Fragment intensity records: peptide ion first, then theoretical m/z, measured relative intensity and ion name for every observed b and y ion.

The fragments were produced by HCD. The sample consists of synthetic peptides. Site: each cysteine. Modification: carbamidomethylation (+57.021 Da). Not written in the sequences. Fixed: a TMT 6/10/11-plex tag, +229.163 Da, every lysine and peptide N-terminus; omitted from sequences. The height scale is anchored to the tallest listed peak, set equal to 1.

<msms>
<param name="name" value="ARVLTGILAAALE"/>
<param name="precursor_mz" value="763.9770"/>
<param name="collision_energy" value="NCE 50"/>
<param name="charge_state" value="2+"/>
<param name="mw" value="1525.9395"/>
<MZ>148.060 261.145 301.207 414.269 457.308 470.811 527.353 556.377 562.871 598.390 669.461 770.509 827.530 940.614 1053.698 1124.735 1195.772</MZ>
<h>0.26 0.18 0.09 0.98 0.62 1.00 0.89 0.03 0.26 0.03 0.03 0.03 0.50 0.44 0.10 0.04 0.01</h>
<ann>"y1" "y2" "b1" "b6^2+" "b2" "b7^2+" "b8^2+" "b3" "b9^2+" "b10^2+" "b4" "b5" "b6" "b7" "b8" "b9" "b10"</ann>
</msms>

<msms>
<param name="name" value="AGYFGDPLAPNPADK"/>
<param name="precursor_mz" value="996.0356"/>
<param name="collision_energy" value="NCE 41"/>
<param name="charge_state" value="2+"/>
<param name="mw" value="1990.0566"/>
<MZ>301.207 358.229 376.276 491.303 521.292 562.340 659.393 668.361 725.382 773.435 840.409 870.488 937.462 941.525 1050.546 1121.583 1151.662</MZ>
<h>0.25 0.35 0.77 0.18 0.41 0.04 0.60 0.17 0.14 0.07 1.00 0.30 0.07 0.08 0.14 0.07 0.06</h>
<ann>"b1" "b2" "y1" "y2" "b3" "y3" "y4" "b4" "b5" "y5" "b6" "y6" "b7" "y7" "b8" "b9" "y9"</ann>
</msms>

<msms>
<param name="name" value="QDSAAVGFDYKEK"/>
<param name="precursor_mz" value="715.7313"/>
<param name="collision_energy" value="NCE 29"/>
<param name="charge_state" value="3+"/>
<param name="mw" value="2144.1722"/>
<MZ>358.229 376.276 431.792 473.256 505.318 513.323 560.288 570.837 631.325 644.371 672.882 702.362 722.416 757.935 793.453 801.430 820.938 836.969 858.452 885.459 894.483 1120.547 1140.667</MZ>
<h>0.11 0.13 0.03 0.29 0.07 1.00 0.04 0.06 0.06 0.03 0.12 0.15 0.06 0.08 0.05 0.11 0.09 0.32 0.03 0.12 0.14 0.24 0.03</h>
<ann>"b1" "y1" "y3^2+" "b2" "y2" "y4^2+" "b3" "y5^2+" "b4" "y6^2+" "y7^2+" "b5" "y8^2+" "y9^2+" "y10^2+" "b6" "b11^2+" "y11^2+" "b7" "b12^2+" "y12^2+" "b9" "y5"</ann>
</msms>

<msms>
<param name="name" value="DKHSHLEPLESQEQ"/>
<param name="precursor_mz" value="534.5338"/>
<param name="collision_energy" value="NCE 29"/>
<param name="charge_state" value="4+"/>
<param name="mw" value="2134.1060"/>
<MZ>147.076 276.119 345.197 392.901 435.915 468.266 505.961 532.306 548.975 577.986 588.848 620.672 653.369 663.686 701.896 758.438 822.959 866.475 930.504</MZ>
<h>0.45 0.08 0.03 0.03 0.29 0.39 0.29 0.13 0.66 0.32 0.18 0.18 1.00 0.11 0.05 0.13 0.18 0.05 0.03</h>
<ann>"y1" "y2" "b1" "b6^3+" "b7^3+" "b8^3+" "b9^3+" "b5^2+" "b10^3+" "b11^3+" "b6^2+" "b12^3+" "b7^2+" "b13^3+" "b8^2+" "b9^2+" "b10^2+" "b11^2+" "b12^2+"</ann>
</msms>

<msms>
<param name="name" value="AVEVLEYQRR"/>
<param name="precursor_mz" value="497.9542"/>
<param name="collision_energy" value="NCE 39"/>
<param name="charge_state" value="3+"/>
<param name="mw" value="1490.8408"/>
<MZ>175.119 230.143 301.207 311.675 331.220 376.196 400.276 432.738 459.279 482.272 529.318 546.793 596.328 622.342 628.387 659.372 741.471 751.385 864.469 870.513 963.537</MZ>
<h>0.42 0.01 0.14 0.40 0.02 0.04 0.30 0.06 0.04 0.22 1.00 0.04 0.10 0.07 0.63 0.13 0.15 0.04 0.03 0.13 0.02</h>
<ann>"y1" "y3^2+" "b1" "y4^2+" "y2" "y5^2+" "b2" "y6^2+" "y3" "y7^2+" "b3" "y8^2+" "y9^2+" "y4" "b4" "b9^2+" "b5" "y5" "y6" "b6" "y7"</ann>
</msms>

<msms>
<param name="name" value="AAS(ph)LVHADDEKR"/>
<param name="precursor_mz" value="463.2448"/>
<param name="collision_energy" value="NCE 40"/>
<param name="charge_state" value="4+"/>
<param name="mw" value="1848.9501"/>
<MZ>175.119 266.692 301.207 331.213 367.195 372.244 388.727 400.217 446.240 481.759 532.377 550.288 599.823 661.419 962.510</MZ>
<h>0.49 0.41 0.19 0.43 0.53 0.21 0.44 0.01 0.22 1.00 0.03 0.74 0.09 0.03 0.03</h>
<ann>"y1" "y2^2+" "b1" "y3^2+" "y7^3+" "b2" "y4^2+" "y8^3+" "y5^2+" "y6^2+" "y2" "y7^2+" "y8^2+" "y3" "y6"</ann>
</msms>